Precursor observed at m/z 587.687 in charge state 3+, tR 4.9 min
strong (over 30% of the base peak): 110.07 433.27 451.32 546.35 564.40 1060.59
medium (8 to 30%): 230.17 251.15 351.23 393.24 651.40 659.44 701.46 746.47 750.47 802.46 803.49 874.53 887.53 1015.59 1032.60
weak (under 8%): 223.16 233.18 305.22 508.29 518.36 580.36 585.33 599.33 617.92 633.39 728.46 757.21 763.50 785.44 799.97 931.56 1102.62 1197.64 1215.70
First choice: [TMTpro]-LAGSLQHVAEK[TMTpro] (prob. 99%)
Mods: a TMTpro tag on the N-terminus and a TMTpro tag on K11
Chemical formula: C66[13C]14H135N17[15N]4O22
Theoretical neutral mass: 1760.0442 Da
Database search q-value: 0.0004
Order not shown by the fragments: L1-G3
Ions assigned: 110.07 immonium H, 451.32 y1, 508.29 y6(2+), 518.36 a3, 546.35 b3, 580.36 y2, 633.39 b4, 651.40 y3, 728.46 b5-H2O, 746.47 b5, 750.47 y4, 874.53 b6, 887.53 y5, 1015.59 y6, 1215.70 y8

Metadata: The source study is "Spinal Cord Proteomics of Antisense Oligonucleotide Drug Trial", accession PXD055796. The biological material was derived from Homo sapiens. The sample: run type: fraction series; material: spinal cord tissue; extract: high-pH reversed-phase peptide fraction; fraction: 05. Protease used: trypsin. The mass spectrometer used was Orbitrap Astral, with HCD as the fragmentation method.